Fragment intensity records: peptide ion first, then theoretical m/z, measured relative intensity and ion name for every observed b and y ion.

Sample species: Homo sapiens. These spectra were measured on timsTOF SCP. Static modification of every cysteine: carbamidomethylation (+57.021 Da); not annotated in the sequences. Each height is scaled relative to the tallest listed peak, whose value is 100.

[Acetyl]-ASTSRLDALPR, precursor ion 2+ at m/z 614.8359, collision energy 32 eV
272.172 [51] "y2"
302.135 [72] "b3"
456.293 [100] "y4"
545.268 [68] "b5"
571.320 [84] "y5"
684.404 [54] "y6"
773.379 [56] "b7"
844.416 [87] "b8"

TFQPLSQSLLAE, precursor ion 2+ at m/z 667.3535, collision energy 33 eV
219.098 [72] "y2"
332.182 [97] "y3"
445.266 [91] "y4"
474.235 [58] "b4"
532.298 [47] "y5"
587.319 [62] "b5"
674.351 [100] "b6"
802.409 [57] "b7"
889.441 [59] "b8"
1002.525 [61] "b9"

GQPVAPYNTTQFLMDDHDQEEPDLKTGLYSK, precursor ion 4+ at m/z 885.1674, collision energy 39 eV
283.140 [59] "b3"
382.208 [86] "b4"
397.208 [76] "y3"
453.246 [50] "b5"
455.274 [70] "y8++"
550.298 [52] "b6"
561.314 [57] "y10++"
567.314 [20] "y5"
625.835 [57] "y11++"
668.361 [83] "y6"
690.356 [63] "y12++"
796.456 [9] "y7"
827.405 [70] "b8"
880.429 [100] "y15++"
909.540 [46] "y8"
995.455 [44] "y17++"
1029.500 [55] "b10"
1060.976 [9] "y18++"

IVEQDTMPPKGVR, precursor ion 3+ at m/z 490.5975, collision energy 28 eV
331.209 [88] "y3"
459.304 [100] "y4"
556.357 [42] "y5"
653.409 [100] "y6"
686.336 [80] "b6"
784.450 [96] "y7"

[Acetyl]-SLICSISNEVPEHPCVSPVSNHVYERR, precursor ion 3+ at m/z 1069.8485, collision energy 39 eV
243.134 [75] "b2"
331.220 [100] "y2"
356.218 [73] "b3"
516.249 [61] "b4"
628.828 [98] "y10++"
850.420 [84] "y14++"
917.440 [53] "b8"
918.950 [88] "y15++"
1031.997 [65] "y17++"
1046.482 [24] "b9"
1508.705 [28] "b13"

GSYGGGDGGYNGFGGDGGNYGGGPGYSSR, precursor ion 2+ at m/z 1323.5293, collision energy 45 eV
262.151 [100] "y2"
512.246 [47] "y4"
594.215 [27] "b7"
651.237 [32] "b8"
666.321 [49] "y6"
723.342 [56] "y7"
780.363 [51] "y8"
837.385 [85] "y9"

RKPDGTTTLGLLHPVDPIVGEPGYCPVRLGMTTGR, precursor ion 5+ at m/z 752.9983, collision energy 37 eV
283.142 [31] "y5++"
378.704 [37] "b7++"
434.236 [7] "y4"
485.769 [63] "b9++"
497.283 [36] "b4"
514.280 [42] "b10++"
544.306 [39] "y10++"
554.305 [26] "b5"
570.822 [56] "b11++"
622.298 [46] "y6"
624.321 [79] "y11++"
627.364 [7] "b12++"
655.352 [27] "b6"
695.894 [40] "b13++"
705.853 [50] "y12++"
734.363 [42] "y13++"
735.382 [40] "y7"
744.420 [38] "b14++"
782.890 [100] "y14++"
793.954 [66] "b15++"
847.411 [63] "y15++"
851.468 [74] "b16++"
857.448 [26] "b8"
875.922 [74] "y16++"
899.994 [28] "b17++"
925.456 [32] "y17++"
956.536 [44] "b18++"
970.532 [6] "b9"
1006.070 [6] "b19++"
1027.553 [22] "b10"
1088.038 [36] "y20++"
1186.099 [33] "y22++"
1253.721 [22] "b12"

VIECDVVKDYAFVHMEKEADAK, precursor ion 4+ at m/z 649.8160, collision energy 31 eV
213.160 [34] "b2"
218.150 [49] "y2"
333.177 [27] "y3"
342.202 [67] "b3"
404.214 [58] "y4"
529.750 [38] "y9++"
529.763 [49] "b9++"
533.257 [27] "y5"
579.285 [41] "y10++"
617.260 [54] "b5"
646.813 [100] "b11++"
652.819 [34] "y11++"
661.352 [56] "y6"
769.882 [45] "b13++"
790.394 [36] "y7"
815.397 [23] "b7"
921.435 [30] "y8"
968.453 [27] "b16++"
1058.494 [28] "y9"
1058.519 [14] "b9"
1157.562 [30] "y10"

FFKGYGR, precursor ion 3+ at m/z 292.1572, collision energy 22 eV
232.140 [54] "y2"
290.664 [24] "y5++"
395.204 [37] "y3"
452.225 [100] "y4"
580.320 [59] "y5"

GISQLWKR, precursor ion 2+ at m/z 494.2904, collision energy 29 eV
258.145 [19] "b3"
303.214 [24] "y2"
386.203 [19] "b4"
489.293 [88] "y3"
499.287 [9] "b5"
602.377 [33] "y4"
685.367 [9] "b6"
730.436 [29] "y5"
817.468 [100] "y6"

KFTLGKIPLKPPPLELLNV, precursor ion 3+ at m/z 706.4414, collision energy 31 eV
232.129 [60] "y2"
345.213 [58] "y3"
377.218 [83] "b3"
660.924 [60] "b12++"
665.411 [61] "y12++"
675.419 [42] "b6"
765.992 [43] "b14++"
788.503 [90] "b7"
830.513 [58] "b15++"
887.055 [100] "b16++"
943.598 [45] "b17++"